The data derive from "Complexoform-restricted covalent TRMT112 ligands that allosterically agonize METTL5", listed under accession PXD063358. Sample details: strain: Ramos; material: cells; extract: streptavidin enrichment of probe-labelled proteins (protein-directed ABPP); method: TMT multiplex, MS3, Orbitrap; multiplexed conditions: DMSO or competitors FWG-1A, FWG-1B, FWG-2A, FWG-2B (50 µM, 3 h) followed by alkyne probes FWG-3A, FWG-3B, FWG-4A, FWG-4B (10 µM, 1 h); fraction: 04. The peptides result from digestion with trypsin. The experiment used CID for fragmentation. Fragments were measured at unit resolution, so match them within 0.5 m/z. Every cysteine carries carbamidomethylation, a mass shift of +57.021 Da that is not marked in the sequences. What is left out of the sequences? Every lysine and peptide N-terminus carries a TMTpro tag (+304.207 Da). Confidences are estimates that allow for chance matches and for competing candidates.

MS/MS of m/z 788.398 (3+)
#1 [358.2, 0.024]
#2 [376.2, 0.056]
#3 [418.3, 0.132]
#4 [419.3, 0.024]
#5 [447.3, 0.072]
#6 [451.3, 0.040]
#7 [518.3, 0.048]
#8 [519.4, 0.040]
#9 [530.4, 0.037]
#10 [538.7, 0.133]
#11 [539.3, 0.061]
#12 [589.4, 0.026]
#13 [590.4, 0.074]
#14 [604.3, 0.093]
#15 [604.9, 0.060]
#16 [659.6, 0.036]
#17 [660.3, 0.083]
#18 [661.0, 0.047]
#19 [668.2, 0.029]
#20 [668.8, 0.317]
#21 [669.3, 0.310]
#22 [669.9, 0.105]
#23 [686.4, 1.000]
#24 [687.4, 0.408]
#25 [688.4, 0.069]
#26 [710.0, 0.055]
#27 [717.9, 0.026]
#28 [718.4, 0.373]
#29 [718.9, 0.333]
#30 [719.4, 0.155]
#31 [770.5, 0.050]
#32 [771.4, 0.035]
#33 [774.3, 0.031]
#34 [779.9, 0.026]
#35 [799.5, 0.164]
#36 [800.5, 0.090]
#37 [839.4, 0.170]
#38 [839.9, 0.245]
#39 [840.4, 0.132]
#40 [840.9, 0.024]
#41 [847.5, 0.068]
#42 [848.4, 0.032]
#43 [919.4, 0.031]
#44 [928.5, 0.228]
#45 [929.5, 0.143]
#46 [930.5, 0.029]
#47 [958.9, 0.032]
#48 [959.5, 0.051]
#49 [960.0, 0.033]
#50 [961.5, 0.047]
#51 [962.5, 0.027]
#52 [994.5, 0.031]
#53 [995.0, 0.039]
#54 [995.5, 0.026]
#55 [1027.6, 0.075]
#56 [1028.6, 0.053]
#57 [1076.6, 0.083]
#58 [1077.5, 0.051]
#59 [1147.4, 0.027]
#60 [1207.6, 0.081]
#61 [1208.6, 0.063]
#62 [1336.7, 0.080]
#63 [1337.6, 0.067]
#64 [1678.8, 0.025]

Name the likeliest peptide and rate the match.
ITAQENDMEVELPAAANSR, confident

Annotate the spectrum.
y3-H2O (358.2); y3 (376.2); b1 (418.3); b1 isotope (419.3); y4 (447.3); y5 (518.3); b7++ (538.7); y6 (589.4); b3 (590.4); b8++ (604.3); b9-H2O++ or b9-NH3++ (660.3); b9++ (668.8); y7 (686.4); y7 isotope (687.4); b10++ (718.9); y8 (799.5); y8 isotope (800.5); b12++ (839.9); b5 (847.5); b5 isotope (848.4); y9 (928.5); y9 isotope (929.5); b6 (961.5); b6 isotope (962.5); b16++ (994.5); y10 (1027.6); y10 isotope (1028.6); b7 (1076.6); b7 isotope (1077.5); b8 (1207.6); b8 isotope (1208.6); b9 (1336.7); b9 isotope (1337.6)